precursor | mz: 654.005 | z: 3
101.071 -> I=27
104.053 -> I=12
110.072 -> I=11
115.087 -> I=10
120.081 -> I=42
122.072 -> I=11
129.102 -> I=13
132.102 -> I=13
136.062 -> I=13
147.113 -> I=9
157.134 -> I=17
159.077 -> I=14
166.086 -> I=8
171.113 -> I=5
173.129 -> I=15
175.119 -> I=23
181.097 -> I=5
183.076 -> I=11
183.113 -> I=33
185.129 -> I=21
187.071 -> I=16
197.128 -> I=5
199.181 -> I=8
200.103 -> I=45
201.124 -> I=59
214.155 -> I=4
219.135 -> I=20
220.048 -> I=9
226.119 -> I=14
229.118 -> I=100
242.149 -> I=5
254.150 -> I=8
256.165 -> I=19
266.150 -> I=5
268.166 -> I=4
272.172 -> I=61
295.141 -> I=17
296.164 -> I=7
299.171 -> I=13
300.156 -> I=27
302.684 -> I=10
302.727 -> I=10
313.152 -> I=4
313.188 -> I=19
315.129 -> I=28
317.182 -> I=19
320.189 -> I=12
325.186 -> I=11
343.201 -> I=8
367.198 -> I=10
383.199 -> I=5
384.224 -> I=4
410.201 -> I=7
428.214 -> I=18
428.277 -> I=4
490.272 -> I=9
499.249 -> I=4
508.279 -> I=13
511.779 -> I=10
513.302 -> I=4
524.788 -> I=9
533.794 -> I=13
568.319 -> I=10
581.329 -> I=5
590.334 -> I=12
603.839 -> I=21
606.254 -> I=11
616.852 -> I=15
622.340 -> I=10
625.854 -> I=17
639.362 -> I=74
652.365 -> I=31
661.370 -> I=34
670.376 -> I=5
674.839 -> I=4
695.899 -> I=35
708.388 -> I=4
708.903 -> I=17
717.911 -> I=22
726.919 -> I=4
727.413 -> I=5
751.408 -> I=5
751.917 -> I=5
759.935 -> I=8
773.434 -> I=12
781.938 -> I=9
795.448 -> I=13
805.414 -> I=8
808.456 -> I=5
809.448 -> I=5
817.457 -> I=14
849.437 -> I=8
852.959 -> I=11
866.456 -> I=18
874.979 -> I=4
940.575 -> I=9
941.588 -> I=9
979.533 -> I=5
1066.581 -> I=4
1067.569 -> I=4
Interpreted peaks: 101.071 immonium Q, 175.119 y1+, 201.124 a2+, 229.118 b2+, 256.165 LAA internal, 272.172 y2+, 300.156 b3+, 313.188 AQL internal, 315.129 DAQ internal, 320.189 y5++, 343.201 AALS internal, 384.224 AQLA internal, 410.201 b4-H2O+, 428.214 b4+, 428.277 y3+, 490.272 y9-H3PO4++, 533.794 y10-H3PO4++, 590.334 y11-H3PO4++, 622.340 y5-NH3+, 625.854 y12-H3PO4++, 639.362 y5+, 661.370 y13-H3PO4++, 674.839 y12++, 708.388 y6-H3PO4+, 717.911 y14-H3PO4++, 781.938 y15-H3PO4++, 809.448 y7-H3PO4+, 817.457 y16-H3PO4++, 866.456 y16++, 874.979 y17-H3PO4++, 979.533 b10-NH3+, 1066.581 y10-H3PO4+, 1067.569 y10-H3PO4+ M+1
Interpretation: LDAQLAALSLGTS(+79.97)PNRPR
Probability correct: 0.95
Modifications: phosphorylation on S13; Chemical formula: C80H139N26O29P; Calculated monoisotopic mass: 1958.9939 Da; Share of listed intensity explained: 46%; Precursor neutral mass: 1958.993 Da

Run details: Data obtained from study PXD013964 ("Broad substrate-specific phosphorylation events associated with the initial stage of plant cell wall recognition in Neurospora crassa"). The sample analysed here came from Neurospora crassa. Sample details: strain: FGSC 2489; genotype: wild type; medium: Vogel's salts, pre-grown on 2% sucrose; treatment: D-glucose; dose: 2 mM; time: 2 minute; extract: IMAC phosphopeptide enrichment. For these measurements the instrument was Q Exactive.